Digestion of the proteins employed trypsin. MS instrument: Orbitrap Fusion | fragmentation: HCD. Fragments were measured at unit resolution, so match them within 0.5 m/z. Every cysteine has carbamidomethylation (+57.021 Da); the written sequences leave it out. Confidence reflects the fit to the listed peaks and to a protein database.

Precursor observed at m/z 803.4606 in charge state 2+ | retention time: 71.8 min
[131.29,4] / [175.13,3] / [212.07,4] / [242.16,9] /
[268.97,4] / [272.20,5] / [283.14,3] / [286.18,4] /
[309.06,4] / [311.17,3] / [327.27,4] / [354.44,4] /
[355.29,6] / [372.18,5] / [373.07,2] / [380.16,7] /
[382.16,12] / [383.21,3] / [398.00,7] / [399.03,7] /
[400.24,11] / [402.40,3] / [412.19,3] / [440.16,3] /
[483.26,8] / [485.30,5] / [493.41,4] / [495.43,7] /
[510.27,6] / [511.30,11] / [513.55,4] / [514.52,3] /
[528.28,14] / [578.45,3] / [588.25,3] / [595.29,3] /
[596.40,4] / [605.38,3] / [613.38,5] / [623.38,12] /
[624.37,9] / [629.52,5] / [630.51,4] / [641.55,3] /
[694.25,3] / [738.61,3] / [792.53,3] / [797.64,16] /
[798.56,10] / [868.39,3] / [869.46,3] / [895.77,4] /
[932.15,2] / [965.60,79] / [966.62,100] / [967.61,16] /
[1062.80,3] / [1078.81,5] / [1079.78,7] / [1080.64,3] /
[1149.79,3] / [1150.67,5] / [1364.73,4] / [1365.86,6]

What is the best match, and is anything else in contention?
LQGGTALPAPAPIFPR, probability 0.95

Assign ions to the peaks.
{"175.13": "y1", "242.16": "b2", "272.20": "y2", "440.16": "b5-17", "483.26": "y9^2", "510.27": "b6-18", "511.30": "b6-17", "528.28": "b6", "613.38": "a7", "623.38": "b7-18", "629.52": "y5", "792.53": "b9-17", "797.64": "y7", "798.56": "y7 iso1", "965.60": "y9", "1078.81": "y10", "1149.79": "y11", "1364.73": "y14"}

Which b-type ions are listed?
b2 and b6.

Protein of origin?
Methionine--tRNA ligase (metG, A0AAX3WCV8), residues 499 to 514.

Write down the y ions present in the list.
y1, y2, y5, y7, y9, y10, y11 and y14.

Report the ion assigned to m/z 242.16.
The identity of the m/z 242.16 peak is b2: the first 2 residues (LQ), charge 1+.